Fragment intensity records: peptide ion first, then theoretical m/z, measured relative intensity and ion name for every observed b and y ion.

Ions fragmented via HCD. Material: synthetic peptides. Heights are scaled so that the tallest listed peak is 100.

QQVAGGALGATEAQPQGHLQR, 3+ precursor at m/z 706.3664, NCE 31
```
175.119 (15) [y1]
257.124 (27) [b2]
303.178 (6) [y2]
356.193 (11) [b3]
416.262 (7) [y3]
418.230 (30) [y7 2+]
427.230 (8) [b4]
482.260 (2) [y8 2+]
484.251 (2) [b5]
517.778 (5) [y9 2+]
553.320 (6) [y4]
582.299 (3) [y10 2+]
610.342 (12) [y5]
612.310 (5) [b7]
632.823 (8) [y11 2+]
668.342 (6) [y12 2+]
696.853 (18) [y13 2+]
753.395 (13) [y14 2+]
782.416 (4) [b9]
788.913 (4) [y15 2+]
817.424 (11) [y16 2+]
835.453 (100) [y7]
845.935 (22) [y17 2+]
881.453 (20) [y18 2+]
930.987 (9) [y19 2+]
963.512 (14) [y8]
1034.549 (14) [y9]
1163.592 (5) [y10]
1264.639 (11) [y11]
1335.676 (4) [y12]
1392.698 (9) [y13]
```

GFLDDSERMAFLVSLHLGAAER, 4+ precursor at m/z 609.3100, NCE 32
```
175.119 (12) [y1]
205.097 (38) [b2]
318.181 (6) [b3]
375.199 (3) [y3]
377.204 (37) [y7 2+]
433.746 (7) [y8 2+]
446.236 (7) [y4]
477.262 (18) [y9 2+]
503.257 (64) [y5]
526.796 (15) [y10 2+]
583.338 (8) [y11 2+]
616.341 (49) [y6]
629.668 (12) [y17 3+]
656.872 (7) [y12 2+]
668.011 (30) [y18 3+]
706.353 (77) [y19 3+]
744.048 (100) [y20 3+]
753.400 (43) [y7]
866.484 (9) [y8]
953.516 (21) [y9]
1052.585 (6) [y10]
```

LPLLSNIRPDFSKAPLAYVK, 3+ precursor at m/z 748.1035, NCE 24
```
147.113 (20) [y1]
211.144 (66) [b2]
246.181 (9) [y2]
324.228 (57) [b3]
437.312 (23) [b4]
454.290 (11) [b8 2+]
524.344 (9) [b5]
560.330 (17) [b10 2+]
562.329 (17) [y10 2+]
668.369 (10) [y12 2+]
690.419 (30) [y6]
741.427 (20) [b13 2+]
746.420 (13) [y13 2+]
761.456 (16) [y7]
776.946 (18) [b14 2+]
802.962 (11) [y14 2+]
859.983 (17) [y15 2+]
903.499 (95) [y16 2+]
960.041 (100) [y17 2+]
1016.583 (94) [y18 2+]
1065.109 (32) [y19 2+]
```

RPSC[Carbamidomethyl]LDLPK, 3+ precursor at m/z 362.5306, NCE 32
```
147.113 (37) [y1]
244.166 (100) [y2]
254.161 (53) [b2]
341.193 (15) [b3]
357.250 (14) [y3]
472.277 (18) [y4]
501.224 (32) [b4]
585.361 (6) [y5]
614.308 (3) [b5]
729.335 (6) [b6]
```

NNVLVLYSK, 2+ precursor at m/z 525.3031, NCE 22
```
147.113 (3) [y1]
229.093 (62) [b2]
234.145 (8) [y2]
328.162 (52) [b3]
361.726 (1) [y6 2+]
397.208 (13) [y3]
411.260 (2) [y7 2+]
441.246 (8) [b4]
468.282 (2) [y8 2+]
510.292 (25) [y4]
540.314 (5) [b5]
609.361 (43) [y5]
653.398 (3) [b6]
722.445 (100) [y6]
816.461 (1) [b7]
821.513 (44) [y7]
903.493 (1) [b8]
935.556 (2) [y8]
```

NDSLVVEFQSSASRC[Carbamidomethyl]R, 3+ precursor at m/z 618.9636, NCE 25
```
175.119 (2) [y1]
230.077 (23) [b2]
317.109 (7) [b3]
430.193 (6) [b4]
476.225 (2) [y8 2+]
529.262 (6) [b5]
549.759 (8) [y9 2+]
614.280 (24) [y10 2+]
663.815 (82) [y11 2+]
713.349 (100) [y12 2+]
769.891 (43) [y13 2+]
813.407 (75) [y14 2+]
870.920 (16) [y15 2+]
```

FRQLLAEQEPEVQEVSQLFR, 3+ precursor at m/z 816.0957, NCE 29
```
175.119 (21) [y1]
322.187 (20) [y2]
429.745 (10) [b7 2+]
432.235 (4) [b3]
435.271 (16) [y3]
493.775 (6) [b8 2+]
545.319 (16) [b4]
558.296 (14) [b9 2+]
563.330 (14) [y4]
650.362 (57) [y5]
658.404 (39) [b5]
666.351 (71) [y11 2+]
671.344 (10) [b11 2+]
729.441 (34) [b6]
749.430 (49) [y6]
784.907 (7) [b13 2+]
849.428 (9) [b14 2+]
858.483 (42) [b7]
878.473 (56) [y7]
986.542 (28) [b8]
1006.532 (71) [y8]
1105.600 (29) [y9]
1115.584 (100) [b9]
1234.643 (13) [y10]
1331.695 (70) [y11]
1341.680 (14) [b11]
1440.748 (9) [b12]
1460.738 (5) [y12]
```

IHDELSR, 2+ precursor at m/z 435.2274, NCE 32
```
175.119 (8) [y1]
251.150 (19) [b2]
262.151 (1) [y2]
348.172 (1) [b6 2+]
366.177 (2) [b3]
375.235 (7) [y3]
378.685 (100) [y6 2+]
495.220 (2) [b4]
504.278 (16) [y4]
619.305 (66) [y5]
756.363 (8) [y6]
```

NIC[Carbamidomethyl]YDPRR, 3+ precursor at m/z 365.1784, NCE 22
```
166.114 (1) [y2 2+]
175.119 (5) [y1]
214.640 (100) [y3 2+]
228.134 (4) [b2]
353.685 (5) [y5 2+]
388.165 (3) [b3]
428.273 (4) [y3]
433.701 (49) [y6 2+]
490.243 (6) [y7 2+]
666.255 (1) [b5]
```

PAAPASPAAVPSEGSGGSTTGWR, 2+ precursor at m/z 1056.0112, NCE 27
```
169.097 (16) [b2]
175.119 (3) [y1]
240.134 (35) [b3]
337.187 (7) [b4]
361.198 (1) [y2]
408.224 (18) [b5]
418.220 (2) [y3]
495.256 (63) [b6]
519.267 (2) [y4]
592.309 (3) [b7]
620.315 (2) [y5]
639.789 (3) [y13 2+]
663.346 (7) [b8]
689.323 (1) [y14 2+]
707.347 (1) [y6]
734.383 (15) [b9]
764.369 (1) [y7]
808.887 (10) [y17 2+]
821.390 (2) [y8]
833.452 (37) [b10]
852.403 (3) [y18 2+]
908.422 (2) [y9]
930.504 (1) [b11]
936.448 (32) [y20 2+]
965.444 (8) [y10]
971.966 (11) [y21 2+]
1007.485 (1) [y22 2+]
1017.536 (1) [b12]
1094.486 (1) [y11]
1146.579 (1) [b13]
1181.518 (2) [y12]
1278.571 (100) [y13]
1377.639 (14) [y14]
1448.676 (7) [y15]
1519.714 (2) [y16]
1616.766 (29) [y17]
1703.798 (5) [y18]
1774.835 (1) [y19]
1871.888 (4) [y20]
```

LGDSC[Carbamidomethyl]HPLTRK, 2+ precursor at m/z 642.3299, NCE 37
```
147.113 (2) [y1]
171.113 (5) [b2]
286.140 (8) [b3]
303.214 (4) [y2]
307.703 (2) [y5 2+]
373.172 (4) [b4]
376.232 (6) [y6 2+]
404.262 (6) [y3]
456.248 (3) [y7 2+]
499.764 (11) [y8 2+]
517.346 (6) [y4]
533.202 (2) [b5]
557.277 (4) [y9 2+]
569.277 (3) [b10 2+]
585.788 (12) [y10 2+]
614.398 (100) [y5]
670.261 (10) [b6]
751.457 (23) [y6]
767.314 (2) [b7]
880.398 (1) [b8]
911.488 (7) [y7]
998.520 (6) [y8]
1113.547 (3) [y9]
1170.568 (4) [y10]
```

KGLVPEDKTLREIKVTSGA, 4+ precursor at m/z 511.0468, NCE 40
```
147.076 (62) [y2]
186.124 (9) [b2]
234.108 (29) [y3]
299.208 (30) [b3]
335.156 (17) [y4]
398.276 (100) [b4]
434.225 (4) [y5]
434.930 (1) [y12 3+]
456.261 (3) [b12 3+]
473.272 (7) [y13 3+]
493.956 (5) [b13 3+]
495.329 (7) [b5]
537.319 (5) [y10 2+]
541.316 (1) [b10 2+]
548.637 (33) [y15 3+]
562.320 (9) [y6]
569.677 (2) [b15 3+]
587.843 (27) [y11 2+]
619.354 (3) [y17 3+]
619.367 (3) [b11 2+]
624.372 (8) [b6]
638.362 (2) [y18 3+]
651.891 (14) [y12 2+]
683.888 (9) [b12 2+]
709.404 (19) [y13 2+]
739.398 (3) [b7]
740.430 (13) [b13 2+]
773.925 (12) [y14 2+]
804.446 (7) [y8]
822.452 (29) [y15 2+]
1174.679 (3) [y11]
```

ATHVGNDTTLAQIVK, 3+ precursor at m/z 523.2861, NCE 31
```
147.113 (19) [y1]
173.092 (4) [b2]
244.166 (1) [y4 2+]
246.181 (17) [y2]
279.684 (1) [y5 2+]
290.646 (2) [b6 2+]
310.151 (26) [b3]
336.226 (6) [y6 2+]
348.159 (12) [b7 2+]
359.265 (13) [y3]
386.750 (2) [y7 2+]
398.683 (11) [b8 2+]
409.219 (17) [b4]
449.207 (1) [b9 2+]
466.241 (6) [b5]
487.324 (17) [y4]
505.749 (2) [b10 2+]
541.267 (1) [b11 2+]
558.361 (100) [y5]
580.284 (14) [b6]
605.297 (1) [b12 2+]
671.445 (79) [y6]
695.311 (38) [b7]
772.493 (65) [y7]
796.358 (12) [b8]
873.540 (4) [y8]
897.406 (12) [b9]
988.567 (1) [y9]
1010.490 (3) [b10]
1081.527 (2) [b11]
1209.586 (2) [b12]
```